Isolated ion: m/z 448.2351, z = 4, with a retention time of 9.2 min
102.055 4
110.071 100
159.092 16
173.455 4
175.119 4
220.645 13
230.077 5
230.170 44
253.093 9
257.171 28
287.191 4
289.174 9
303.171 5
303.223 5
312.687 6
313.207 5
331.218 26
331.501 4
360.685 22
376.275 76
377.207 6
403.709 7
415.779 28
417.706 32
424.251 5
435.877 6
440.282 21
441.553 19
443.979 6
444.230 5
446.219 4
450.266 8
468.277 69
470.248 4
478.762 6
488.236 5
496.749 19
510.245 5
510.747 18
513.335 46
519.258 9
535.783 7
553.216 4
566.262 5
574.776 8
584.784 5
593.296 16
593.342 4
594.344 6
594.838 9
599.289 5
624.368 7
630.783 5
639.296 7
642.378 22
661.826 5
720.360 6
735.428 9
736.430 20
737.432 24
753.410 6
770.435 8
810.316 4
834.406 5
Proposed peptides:
1. [TMT6plex]-THHDNWQEHK[TMT6plex] (prob. 0.99)
PTMs: a TMT 6/10/11-plex tag on the N-terminus and a TMT 6/10/11-plex tag on K10 | Molecular formula: C73[13C]8H118N22[15N]2O22 | Theoretical neutral mass: 1788.9062 Da | Precursor mass error: +2.9 ppm | Cleavages seen: 9 of 9 | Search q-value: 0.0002 | Taxon: Homo sapiens | Neutral mass: 1788.911 Da | Residues the ladder does not order: none
Interpreted peaks: 110.07 H immonium | 376.28 y1 | 468.28 b2 | 513.34 y2 | 230.17 whole tag | 417.71 b5++ | 257.17 y2++ | 331.22 b1 | 642.38 y3 | 360.69 b4++ | 440.28 a2 | 441.55 y8+++ | 510.75 b6++ | 159.09 W immonium | 593.30 y7++ | 253.09 HD internal | 574.78 b7++ | 770.44 y4 | 450.27 b2-H2O | 535.78 y6++ | 624.37 y3-H2O | 639.30 b8++ | 753.41 y4-NH3 | 720.36 b4 | 443.98 precursor-NH3++++ | 312.69 y3-H2O++ | 377.21 y4-NH3++ | 478.76 y5++ | 834.41 b5 | 444.23 precursor-NH3++++ 13C | 584.78 y7-NH3++ | 303.22 a1 | 566.26 b7-NH3++ | 303.17 b3++ | 230.08 DN internal | 661.83 y8++ | 630.78 b8-NH3++ | 102.06 E immonium | 553.22 HDNW internal | 470.25 y5-NH3++

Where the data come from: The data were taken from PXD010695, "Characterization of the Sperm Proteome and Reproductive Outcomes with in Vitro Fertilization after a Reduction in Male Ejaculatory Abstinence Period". This one is from Homo sapiens. Sample details: material: sperm from semen; clinical group: normal. The peptides result from digestion with trypsin. Fragmentation by HCD; spectra measured on Orbitrap Fusion.